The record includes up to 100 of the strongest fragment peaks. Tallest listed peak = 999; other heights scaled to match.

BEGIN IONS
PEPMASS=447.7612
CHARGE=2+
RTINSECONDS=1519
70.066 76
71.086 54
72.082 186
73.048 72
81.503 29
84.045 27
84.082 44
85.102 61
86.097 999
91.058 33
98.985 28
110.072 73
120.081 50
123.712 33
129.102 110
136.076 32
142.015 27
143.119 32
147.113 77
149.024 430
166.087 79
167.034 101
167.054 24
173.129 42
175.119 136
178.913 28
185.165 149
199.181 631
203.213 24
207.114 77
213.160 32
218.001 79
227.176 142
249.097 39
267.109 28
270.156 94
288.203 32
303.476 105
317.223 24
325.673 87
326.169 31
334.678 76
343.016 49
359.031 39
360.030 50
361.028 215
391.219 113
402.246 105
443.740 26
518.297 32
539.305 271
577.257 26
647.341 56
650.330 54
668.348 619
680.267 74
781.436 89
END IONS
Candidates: {"LIEHNIR": "confident"}
Chemical formula: C39H67N13O11; Calculated mass: 893.5083 Da; Explained intensity: 56%; Protein: GH11341p (Rpn5, Q9V3Z4); Taxon: Drosophila melanogaster; Precursor neutral mass: 893.508 Da
Identified fragments: [(175.119, "y1"), (288.203, "y2"), (402.246, "y3"), (539.305, "y4"), (270.156, "y4++"), (668.348, "y5"), (334.678, "y5++"), (781.436, "y6"), (391.219, "y6++"), (227.176, "b2"), (325.673, "y5-H2O++"), (199.181, "a2"), (249.097, "EH-H2O internal"), (267.109, "EH internal"), (84.045, "imm(E-H2O)"), (86.097, "imm(L/I)"), (110.072, "imm(H)")]

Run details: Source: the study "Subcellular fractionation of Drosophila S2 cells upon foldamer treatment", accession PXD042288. Species sampled: Drosophila melanogaster. Experimental condition: material: cultured cells; medium: Schneider's Drosophila medium; time: 48 h. Proteolytic enzyme: trypsin. Instrument: Q Exactive HF, HCD.